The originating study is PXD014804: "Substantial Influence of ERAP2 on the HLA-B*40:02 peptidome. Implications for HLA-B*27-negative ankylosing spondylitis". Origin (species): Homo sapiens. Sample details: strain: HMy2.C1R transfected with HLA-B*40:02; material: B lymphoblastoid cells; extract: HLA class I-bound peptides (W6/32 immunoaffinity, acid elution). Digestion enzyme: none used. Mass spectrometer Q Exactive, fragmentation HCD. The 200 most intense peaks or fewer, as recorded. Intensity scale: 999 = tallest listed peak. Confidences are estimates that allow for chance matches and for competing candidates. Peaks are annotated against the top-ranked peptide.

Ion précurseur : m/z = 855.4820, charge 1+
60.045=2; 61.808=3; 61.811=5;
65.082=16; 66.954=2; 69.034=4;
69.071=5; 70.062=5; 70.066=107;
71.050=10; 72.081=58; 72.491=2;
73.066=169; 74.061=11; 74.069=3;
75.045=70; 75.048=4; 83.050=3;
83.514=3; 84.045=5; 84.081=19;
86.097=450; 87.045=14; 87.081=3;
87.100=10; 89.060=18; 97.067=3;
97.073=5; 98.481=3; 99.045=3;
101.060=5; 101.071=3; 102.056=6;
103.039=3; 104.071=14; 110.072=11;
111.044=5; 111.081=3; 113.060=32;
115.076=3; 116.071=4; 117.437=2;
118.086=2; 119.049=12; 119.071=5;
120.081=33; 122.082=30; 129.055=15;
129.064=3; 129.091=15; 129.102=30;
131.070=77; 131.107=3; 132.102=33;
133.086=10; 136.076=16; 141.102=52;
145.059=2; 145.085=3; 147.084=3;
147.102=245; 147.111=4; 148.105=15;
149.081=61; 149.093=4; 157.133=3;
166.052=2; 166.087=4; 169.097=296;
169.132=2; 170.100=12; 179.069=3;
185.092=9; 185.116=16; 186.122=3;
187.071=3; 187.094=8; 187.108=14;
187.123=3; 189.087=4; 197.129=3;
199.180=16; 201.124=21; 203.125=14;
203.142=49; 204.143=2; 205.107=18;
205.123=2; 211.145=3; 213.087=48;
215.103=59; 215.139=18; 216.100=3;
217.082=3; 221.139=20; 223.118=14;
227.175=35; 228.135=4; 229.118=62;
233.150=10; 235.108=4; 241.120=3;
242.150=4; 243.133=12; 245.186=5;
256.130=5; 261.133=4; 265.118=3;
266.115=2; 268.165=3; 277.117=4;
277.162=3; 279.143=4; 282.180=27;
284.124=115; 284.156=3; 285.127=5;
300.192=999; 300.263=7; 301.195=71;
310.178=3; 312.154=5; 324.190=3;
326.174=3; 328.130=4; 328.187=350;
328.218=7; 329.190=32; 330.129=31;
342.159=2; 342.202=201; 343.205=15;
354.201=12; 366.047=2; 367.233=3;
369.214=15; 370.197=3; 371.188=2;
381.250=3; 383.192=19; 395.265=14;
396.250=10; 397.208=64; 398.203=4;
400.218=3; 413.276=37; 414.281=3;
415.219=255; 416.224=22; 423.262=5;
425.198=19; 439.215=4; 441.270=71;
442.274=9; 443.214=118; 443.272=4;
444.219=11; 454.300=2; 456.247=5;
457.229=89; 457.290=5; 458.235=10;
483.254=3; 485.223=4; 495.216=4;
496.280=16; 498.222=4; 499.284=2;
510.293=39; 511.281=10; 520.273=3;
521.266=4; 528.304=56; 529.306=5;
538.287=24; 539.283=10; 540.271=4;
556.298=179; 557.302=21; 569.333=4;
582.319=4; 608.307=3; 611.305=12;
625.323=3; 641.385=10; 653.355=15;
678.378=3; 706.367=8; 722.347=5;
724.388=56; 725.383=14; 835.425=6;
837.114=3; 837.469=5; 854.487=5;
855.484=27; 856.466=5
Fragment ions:
* 132.102 = y1
* 300.192 = y3
* 415.219 = y4
* 528.304 = y5
* 641.385 = y6
* 215.103 = b2
* 328.187 = b3
* 441.270 = b4
* 556.298 = b5
* 653.355 = b6
* 724.388 = b7
* 282.180 = y3-H2O
* 397.208 = y4-H2O
* 510.293 = y5-H2O
* 423.262 = b4-H2O
* 538.287 = b5-H2O
* 187.108 = a2
* 413.276 = a4
* 837.469 = p-H2O
* 855.484 = p
* 141.102 = int PA-CO
* 169.097 = int PA
* 185.092 = int DP-CO
* 199.180 = int IL-CO
* 201.124 = int DI-CO
* 213.087 = int DP
* 227.175 = int IL
* 229.118 = int DI
* 284.124 = int DPA
* 342.202 = int DIL
* 457.229 = int DILD
* 70.066 = immonium P
* 72.081 = immonium V
* 86.097 = immonium L/I
* 87.100 = immonium L/I 13C
* 170.100 = int PA 13C
* 285.127 = int DPA 13C
* 301.195 = y3 13C
* 329.190 = b3 13C
* 343.205 = int DIL 13C
* 414.281 = a4 13C
* 416.224 = y4 13C
* 442.274 = b4 13C
* 458.235 = int DILD 13C
* 529.306 = y5 13C
* 557.302 = b5 13C
Top candidate: VDILDPAL 99%
Mods: none
Elemental formula: C39H66N8O13
Share of listed intensity explained: 69%
Backbone bonds with an ion: 6 of 7
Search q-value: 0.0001
Taxon: Homo sapiens
Stretches of unproven order: V1-D2